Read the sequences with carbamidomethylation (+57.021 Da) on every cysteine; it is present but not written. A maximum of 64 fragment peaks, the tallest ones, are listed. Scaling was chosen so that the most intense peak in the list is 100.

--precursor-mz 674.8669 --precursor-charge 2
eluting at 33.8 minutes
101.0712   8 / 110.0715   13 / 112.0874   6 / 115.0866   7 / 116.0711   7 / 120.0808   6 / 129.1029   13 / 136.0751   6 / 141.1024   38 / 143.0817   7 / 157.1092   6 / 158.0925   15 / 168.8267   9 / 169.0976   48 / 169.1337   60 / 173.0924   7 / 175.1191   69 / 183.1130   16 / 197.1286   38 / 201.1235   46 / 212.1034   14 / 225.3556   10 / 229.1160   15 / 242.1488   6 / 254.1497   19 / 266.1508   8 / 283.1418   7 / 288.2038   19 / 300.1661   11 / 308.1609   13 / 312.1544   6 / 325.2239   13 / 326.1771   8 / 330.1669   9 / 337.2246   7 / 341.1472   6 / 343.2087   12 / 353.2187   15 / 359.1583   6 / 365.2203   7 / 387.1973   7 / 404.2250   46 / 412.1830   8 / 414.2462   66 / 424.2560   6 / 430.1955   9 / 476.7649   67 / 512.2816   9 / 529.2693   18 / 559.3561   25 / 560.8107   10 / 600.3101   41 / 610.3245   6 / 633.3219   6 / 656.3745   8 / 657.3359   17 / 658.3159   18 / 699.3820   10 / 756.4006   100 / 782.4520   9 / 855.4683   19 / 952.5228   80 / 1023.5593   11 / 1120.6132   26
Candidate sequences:
* EVPAPVGVADAPAR, probability 0.99
PTMs: none
Elemental formula: C59H97N17O19
Monoisotopic mass: 1347.7147 Da
Precursor mass error: +3.4 ppm
Cleavages seen: 11 of 13
Protein: Elongation factor 4 (lepA, A0ABY6I518)
Organism: Streptomyces peucetius
Order not shown by the fragments: E1-V2, P12-A13
Peak assignments: 756.4006: y8 | 952.5228: y10 | 175.1191: y1 | 476.7649: y10^2+ | 414.2462: y4 | 169.1337: int. VP-28 | 169.0976: int. PA | 201.1235: a2 | 600.3101: y6 | 141.1024: int. PA-28 | 197.1286: int. VP | 1120.6132: y12 | 855.4683: y9 | 254.1497: int. PVG | 529.2693: y5 | 158.0925: y1-17 | 353.2187: int. PVGV | 229.1160: b2 | 308.1609: b3-18 | 343.2087: y3 | 1023.5593: y11 | 699.3820: y7 | 560.8107: y12^2+ | 512.2816: y11^2+ | 266.1508: int. PAP | 365.2203: int. VPAP | 424.2560: int. PVGVA | 157.1092: y1-18 | 112.0874: immonium R-17

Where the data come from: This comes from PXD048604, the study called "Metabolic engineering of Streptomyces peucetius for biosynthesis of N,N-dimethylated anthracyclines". The origin of the sample is Streptomyces peucetius subsp. caesius. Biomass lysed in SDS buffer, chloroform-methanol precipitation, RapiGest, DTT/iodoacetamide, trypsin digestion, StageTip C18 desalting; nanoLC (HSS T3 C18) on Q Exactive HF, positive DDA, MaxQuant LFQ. The peptides result from digestion with trypsin. Note that the data were acquired on Q Exactive HF with HCD fragmentation.